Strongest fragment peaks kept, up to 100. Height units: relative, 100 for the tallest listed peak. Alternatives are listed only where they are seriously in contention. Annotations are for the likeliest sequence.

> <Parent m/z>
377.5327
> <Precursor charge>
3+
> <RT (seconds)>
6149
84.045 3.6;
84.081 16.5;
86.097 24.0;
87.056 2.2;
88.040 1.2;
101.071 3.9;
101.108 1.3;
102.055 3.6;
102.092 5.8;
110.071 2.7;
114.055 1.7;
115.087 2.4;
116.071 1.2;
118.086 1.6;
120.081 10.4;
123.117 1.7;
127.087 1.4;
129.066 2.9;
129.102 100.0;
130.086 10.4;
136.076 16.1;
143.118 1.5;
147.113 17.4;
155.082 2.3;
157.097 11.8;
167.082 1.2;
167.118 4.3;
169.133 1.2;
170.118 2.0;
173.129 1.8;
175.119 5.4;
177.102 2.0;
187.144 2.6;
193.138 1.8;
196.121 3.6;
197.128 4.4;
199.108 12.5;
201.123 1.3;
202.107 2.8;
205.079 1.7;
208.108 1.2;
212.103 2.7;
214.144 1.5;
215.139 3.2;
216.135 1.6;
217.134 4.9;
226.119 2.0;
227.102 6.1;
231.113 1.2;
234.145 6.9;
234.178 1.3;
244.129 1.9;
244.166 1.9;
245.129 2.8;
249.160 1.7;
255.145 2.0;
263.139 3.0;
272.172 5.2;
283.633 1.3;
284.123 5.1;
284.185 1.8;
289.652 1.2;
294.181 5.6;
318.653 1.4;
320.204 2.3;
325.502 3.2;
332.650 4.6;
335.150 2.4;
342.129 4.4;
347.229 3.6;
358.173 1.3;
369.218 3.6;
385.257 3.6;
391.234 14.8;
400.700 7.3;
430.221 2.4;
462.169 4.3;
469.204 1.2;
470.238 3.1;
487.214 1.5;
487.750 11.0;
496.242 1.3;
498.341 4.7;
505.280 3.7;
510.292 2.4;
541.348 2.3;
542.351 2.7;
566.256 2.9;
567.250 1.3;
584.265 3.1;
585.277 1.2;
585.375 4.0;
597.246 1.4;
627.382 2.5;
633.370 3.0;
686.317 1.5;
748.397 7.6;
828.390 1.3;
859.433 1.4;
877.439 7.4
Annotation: 147.113 [y1 +K] | 294.181 [y2 +F] | 391.234 [y3 +P] | 196.121 [y3^2+] | 505.280 [y4 +N] | 633.370 [y5 +K] | 748.397 [y6 +D] | 877.439 [y7 +E] | 487.750 [y8^2+ +P] | 325.502 [y8^3+] | 157.097 [b2 +GV] | 130.086 [y1-NH3] | 859.433 [y7-H2O] | 430.221 [y7-H2O^2+] | 129.102 [a2] | 169.133 [internal VP-CO] | 197.128 [internal VP] | 199.108 [internal PE-CO] | 212.103 [internal NP] | 216.135 [internal DK-CO] | 217.134 [internal PF-CO] | 227.102 [internal PE] | 244.129 [internal DK] | 245.129 [internal PF] | 342.129 [internal PED] | 358.173 [internal DKN] | 487.214 [internal EDKN] | 584.265 [internal PEDKN] | 84.045 [imm(E-H2O)] | 84.081 [imm(K-NH3)] | 87.056 [imm(N)] | 88.040 [imm(D)] | 101.108 [imm(K)] | 102.055 [imm(E)] | 120.081 [imm(F)]
Potential peptides:
1) GVPEDKNPFK (firm)
Calculated monoisotopic mass: 1129.5768 Da
Precursor mass error: -0.4 ppm
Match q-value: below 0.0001

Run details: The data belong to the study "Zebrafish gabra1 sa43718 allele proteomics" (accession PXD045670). Sample organism: Danio rerio. The sample: material: whole brain homogenate. Digestion protease: trypsin. MS/MS acquired on Q Exactive.